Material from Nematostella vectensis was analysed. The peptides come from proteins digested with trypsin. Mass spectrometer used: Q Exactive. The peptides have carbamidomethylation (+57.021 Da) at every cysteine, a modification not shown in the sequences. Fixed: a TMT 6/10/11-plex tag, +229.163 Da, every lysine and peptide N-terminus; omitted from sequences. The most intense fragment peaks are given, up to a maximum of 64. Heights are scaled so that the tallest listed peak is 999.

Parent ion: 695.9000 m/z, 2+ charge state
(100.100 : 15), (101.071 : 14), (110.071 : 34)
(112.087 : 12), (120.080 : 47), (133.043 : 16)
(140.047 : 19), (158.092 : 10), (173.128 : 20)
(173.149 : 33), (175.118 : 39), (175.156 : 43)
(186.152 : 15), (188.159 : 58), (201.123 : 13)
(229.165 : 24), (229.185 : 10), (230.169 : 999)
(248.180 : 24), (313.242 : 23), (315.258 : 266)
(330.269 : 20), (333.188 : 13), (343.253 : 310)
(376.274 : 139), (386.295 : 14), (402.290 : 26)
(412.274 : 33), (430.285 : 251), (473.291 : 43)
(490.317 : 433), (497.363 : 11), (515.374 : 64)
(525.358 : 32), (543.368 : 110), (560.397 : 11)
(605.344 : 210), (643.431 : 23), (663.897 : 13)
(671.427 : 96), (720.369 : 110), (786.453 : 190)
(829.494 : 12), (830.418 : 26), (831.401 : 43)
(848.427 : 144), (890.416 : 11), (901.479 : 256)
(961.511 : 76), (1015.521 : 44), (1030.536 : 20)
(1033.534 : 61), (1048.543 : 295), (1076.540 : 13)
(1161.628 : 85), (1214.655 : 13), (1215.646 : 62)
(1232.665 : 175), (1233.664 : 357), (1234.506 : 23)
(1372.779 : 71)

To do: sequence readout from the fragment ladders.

The precursor's neutral mass is 1389.785 Da, given m/z 695.9000 and charge 2+.

With water plus a proton (19.018) as the starting point, the y ladder from the C-terminus reads:
y1 376.274: +357.256 = K(+229.16)
y2 490.317: +114.043 = N
y3 605.344: +115.027 = D
y4 720.369: +115.025 = D
y5 848.427: +128.058 = Q
y6 961.511: +113.084 = L/I
y7 1048.543: +87.032 = S
Beyond the last y ion, up to the whole peptide (MH+): 342.25 = L/I with the terminal +229.16

Reading the b ions from the N-terminus, with a proton (1.007) as the start:
b1 343.253: +342.246 = L/I with the terminal +229.16
b2 430.285: +87.032 = S
b3 543.368: +113.083 = L/I
b4 671.427: +128.059 = Q
b5 786.453: +115.026 = D
b6 901.479: +115.026 = D
b7 1015.521: +114.042 = N
Beyond the last b ion, up to the whole peptide (MH+, less water): 357.26 = K(+229.16)

Match: ISIQDDNK, calculated mass 1389.787 Da. The steps do not tell L from I, so the letters chosen there are not shown by the ladders.

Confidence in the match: confident
Matched peaks: intact tag 230.169; y2 490.317; b1 343.253; y7 1048.543; a1 315.258; b6 901.479; b2 430.285; y3 605.344; b5 786.453; y5 848.427; y1 376.274; b3 543.368; y4 720.369; b4 671.427; y6 961.511; a3 515.374; b7 1015.521; y2-NH3 473.291; y5-NH3 831.401; b2-H2O 412.274; b3-H2O 525.358; y5-H2O 830.418; a2 402.290; a4 643.431; int(SI-CO) 173.128; y7-H2O 1030.536; immonium Q 101.071; int(SI) 201.123